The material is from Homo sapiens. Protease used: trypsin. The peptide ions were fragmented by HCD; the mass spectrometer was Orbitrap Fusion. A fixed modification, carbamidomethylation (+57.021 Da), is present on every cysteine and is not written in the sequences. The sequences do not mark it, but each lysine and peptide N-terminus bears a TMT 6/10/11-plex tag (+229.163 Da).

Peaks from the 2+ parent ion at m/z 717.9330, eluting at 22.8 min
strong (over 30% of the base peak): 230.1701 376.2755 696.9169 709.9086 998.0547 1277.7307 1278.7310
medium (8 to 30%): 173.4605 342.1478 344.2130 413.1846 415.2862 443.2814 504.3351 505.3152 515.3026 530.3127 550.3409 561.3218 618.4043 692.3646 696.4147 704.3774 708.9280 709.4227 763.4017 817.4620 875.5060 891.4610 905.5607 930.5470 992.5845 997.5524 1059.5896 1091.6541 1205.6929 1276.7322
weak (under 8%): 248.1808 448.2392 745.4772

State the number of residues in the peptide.
A total of 9 residues.

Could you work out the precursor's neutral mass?
Take the m/z, subtract 1.00728, multiply what remains by 2, and you get 1433.851 Da.

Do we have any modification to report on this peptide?
Nope.

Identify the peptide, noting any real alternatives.
NVSSSLLEK (confidence 0.99)

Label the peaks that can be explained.
230.17 -> cleaved tag, 344.21 -> b1, 376.28 -> y1, 415.29 -> a2, 443.28 -> b2, 505.32 -> y2, 530.31 -> b3, 618.40 -> y3, 704.38 -> b5, 708.93 -> parent-H2O++, 709.42 -> parent-NH3++, 817.46 -> b6, 930.55 -> b7, 992.58 -> y7, 1059.59 -> b8, 1091.65 -> y8